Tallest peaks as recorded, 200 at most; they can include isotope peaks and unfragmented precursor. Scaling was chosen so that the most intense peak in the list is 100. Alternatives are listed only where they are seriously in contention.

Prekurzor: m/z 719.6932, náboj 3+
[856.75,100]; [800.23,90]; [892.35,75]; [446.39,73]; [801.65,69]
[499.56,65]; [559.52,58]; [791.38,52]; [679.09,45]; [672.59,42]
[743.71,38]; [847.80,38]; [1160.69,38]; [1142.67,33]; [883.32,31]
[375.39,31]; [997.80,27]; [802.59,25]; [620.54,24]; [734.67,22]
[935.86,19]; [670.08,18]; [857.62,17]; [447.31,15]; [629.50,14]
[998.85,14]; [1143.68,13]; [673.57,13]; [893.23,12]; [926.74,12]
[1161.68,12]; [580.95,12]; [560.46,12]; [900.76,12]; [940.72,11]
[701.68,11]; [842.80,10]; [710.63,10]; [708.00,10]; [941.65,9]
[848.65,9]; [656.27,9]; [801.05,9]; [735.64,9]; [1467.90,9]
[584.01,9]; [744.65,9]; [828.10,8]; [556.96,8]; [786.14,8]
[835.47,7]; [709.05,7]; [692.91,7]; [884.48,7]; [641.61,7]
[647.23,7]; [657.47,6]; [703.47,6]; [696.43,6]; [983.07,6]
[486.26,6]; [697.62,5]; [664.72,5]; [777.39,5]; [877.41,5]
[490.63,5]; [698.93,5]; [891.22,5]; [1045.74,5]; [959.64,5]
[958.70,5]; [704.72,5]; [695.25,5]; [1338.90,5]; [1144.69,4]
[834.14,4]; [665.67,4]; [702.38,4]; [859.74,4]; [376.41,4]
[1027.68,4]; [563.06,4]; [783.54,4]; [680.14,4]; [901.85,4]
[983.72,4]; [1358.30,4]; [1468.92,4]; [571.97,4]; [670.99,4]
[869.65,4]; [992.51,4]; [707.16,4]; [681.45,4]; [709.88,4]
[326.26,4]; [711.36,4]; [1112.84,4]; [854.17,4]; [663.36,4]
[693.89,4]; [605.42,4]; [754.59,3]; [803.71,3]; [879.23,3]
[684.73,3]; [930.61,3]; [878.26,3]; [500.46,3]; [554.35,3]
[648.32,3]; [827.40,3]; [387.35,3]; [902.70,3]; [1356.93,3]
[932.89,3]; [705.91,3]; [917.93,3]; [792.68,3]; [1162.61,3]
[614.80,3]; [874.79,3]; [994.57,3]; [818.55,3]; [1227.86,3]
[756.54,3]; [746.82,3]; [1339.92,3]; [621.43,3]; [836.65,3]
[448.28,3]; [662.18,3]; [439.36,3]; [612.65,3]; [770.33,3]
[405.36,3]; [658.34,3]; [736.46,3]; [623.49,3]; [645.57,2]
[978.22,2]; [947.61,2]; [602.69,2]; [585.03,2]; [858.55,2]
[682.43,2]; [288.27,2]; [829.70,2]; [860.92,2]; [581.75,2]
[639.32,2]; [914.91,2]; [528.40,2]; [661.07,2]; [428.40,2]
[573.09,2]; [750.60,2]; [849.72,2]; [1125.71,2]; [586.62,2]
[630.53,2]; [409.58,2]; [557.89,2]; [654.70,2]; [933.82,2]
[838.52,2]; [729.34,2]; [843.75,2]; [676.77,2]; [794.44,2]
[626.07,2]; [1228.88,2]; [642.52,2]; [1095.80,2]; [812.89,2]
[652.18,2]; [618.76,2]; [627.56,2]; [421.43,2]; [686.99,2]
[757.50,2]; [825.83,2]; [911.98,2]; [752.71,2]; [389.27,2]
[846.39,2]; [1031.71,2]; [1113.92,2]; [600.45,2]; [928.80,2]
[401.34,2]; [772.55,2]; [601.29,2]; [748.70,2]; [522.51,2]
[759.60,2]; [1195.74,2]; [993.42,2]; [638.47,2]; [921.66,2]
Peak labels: y2 at 288.27 | y3 at 375.39 | y3 M+1 at 376.41 | b3 at 405.36 | y4 at 446.39 | y4 M+1 at 447.31 | y9(2+) at 499.56 | y10(2+) at 556.96 | y5 at 559.52 | y5 M+1 at 560.46 | b10(2+) at 580.95 | b11-18(2+) at 620.54 | b11(2+) at 629.50 | b12-18(2+) at 670.08 | y6 at 672.59 | y6 M+1 at 673.57 | b12(2+) at 679.09 | b13-18(2+) at 734.67 | b13(2+) at 743.71 | b14(2+) at 800.23 | y7 at 801.65 | y7 M+1 at 802.59 | b15(2+) at 856.75 | b16(2+) at 892.35 | y8 at 900.76 | y8 M+1 at 901.85 | b17-18(2+) at 926.74 | b17(2+) at 935.86 | y9 at 997.80 | y9 M+1 at 998.85 | y10 at 1112.84 | y10 M+1 at 1113.92 | b10 at 1160.69 | b10 M+1 at 1161.68
Best hit: EFQVHMGESDPVELLASLR - 99%
Elemental formula: C94H149N25O31S
Calculated mass: 2156.0572 Da
Bonds covered: 10 of 18
From protein: hydroxyacylglutathione hydrolase (SELMODRAFT_149526, D8RSK7)
Neutral mass: 2156.058 Da

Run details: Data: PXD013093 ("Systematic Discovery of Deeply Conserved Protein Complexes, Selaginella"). Organism of origin: Selaginella moellendorffii. Experimental condition: run type: fraction series; material: green tissue; extract: native protein extract, size exclusion chromatography; fraction: SEC fraction 30. The enzyme used for digestion was trypsin. Instrument used: Orbitrap Fusion Lumos. Fragment tolerance: 0.5 m/z.